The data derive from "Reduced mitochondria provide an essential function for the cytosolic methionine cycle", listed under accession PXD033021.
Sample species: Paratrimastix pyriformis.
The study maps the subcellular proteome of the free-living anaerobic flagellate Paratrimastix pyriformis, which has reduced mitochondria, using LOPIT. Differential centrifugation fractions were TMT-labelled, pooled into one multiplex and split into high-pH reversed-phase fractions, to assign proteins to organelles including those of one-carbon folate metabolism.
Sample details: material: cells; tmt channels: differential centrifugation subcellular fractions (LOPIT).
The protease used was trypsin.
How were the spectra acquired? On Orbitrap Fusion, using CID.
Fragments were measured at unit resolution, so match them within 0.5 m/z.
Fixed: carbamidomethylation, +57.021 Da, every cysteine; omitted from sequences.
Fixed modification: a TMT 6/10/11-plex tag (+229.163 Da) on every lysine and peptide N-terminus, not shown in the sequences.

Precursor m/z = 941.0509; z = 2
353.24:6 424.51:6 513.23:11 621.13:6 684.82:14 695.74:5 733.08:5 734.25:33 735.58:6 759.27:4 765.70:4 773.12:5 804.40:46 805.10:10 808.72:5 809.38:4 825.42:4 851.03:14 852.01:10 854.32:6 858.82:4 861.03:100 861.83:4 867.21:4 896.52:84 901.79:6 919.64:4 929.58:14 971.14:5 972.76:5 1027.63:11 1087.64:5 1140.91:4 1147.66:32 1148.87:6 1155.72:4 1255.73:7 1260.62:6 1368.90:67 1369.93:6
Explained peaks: [(513.23, "y6"), (854.32, "y9 +LDI"), (1147.66, "y12 +PPV"), (1260.62, "y13 +L"), (621.13, "b3 +YEV"), (734.25, "b4 +L"), (1027.63, "b7 +PPV"), (1255.73, "b9 +LD"), (1368.90, "b10 +I"), (1369.93, "b10 iso1")]
Peptide matches:
- YEVLPPVLDIPAAIAA, probability 90%
Modifications: only the fixed ones
Molecular formula: C87[13C]4H146N17[15N]O24
Precursor error: +0.6 ppm
Explained intensity: 32%
Cleavages seen: 5 of 15
Source protein: Xanthine dehydrogenase (PAPYR_7482, A0ABQ8UD14)
Precursor neutral mass: 1880.087 Da